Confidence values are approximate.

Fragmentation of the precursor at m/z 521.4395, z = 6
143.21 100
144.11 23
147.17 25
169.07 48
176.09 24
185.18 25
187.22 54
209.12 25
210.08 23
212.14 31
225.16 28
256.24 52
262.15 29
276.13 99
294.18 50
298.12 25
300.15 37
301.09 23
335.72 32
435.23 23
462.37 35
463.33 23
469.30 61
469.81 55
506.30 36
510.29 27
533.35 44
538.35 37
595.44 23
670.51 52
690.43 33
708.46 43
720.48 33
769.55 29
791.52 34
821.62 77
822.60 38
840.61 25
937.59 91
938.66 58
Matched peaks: a1 at 143.21 | y1 at 147.17 | a2 at 256.24 | y2 at 262.15 | b5++ at 298.12 | y6++ at 335.72 | y4 at 462.37 | y9++ at 469.30 | y5 at 533.35 | b5 at 595.44 | y6 at 670.51 | b6 at 708.46 | y7 at 769.55 | b7 at 821.62 | b7 M+1 at 822.60 | y8 at 840.61 | y9 at 937.59 | y9 M+1 at 938.66
Sequence: [Carbamidomethyl]-LLSHSLLVTLAC[Carbamidomethyl]HHPSDFTPAVHASLDK - very low, 35%; else anything else - moderate, 65%
Precursor neutral mass: 3122.593 Da

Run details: Digestion: trypsin. Fragmentation used: HCD. The fragment scans are low resolution (about ±0.5 m/z).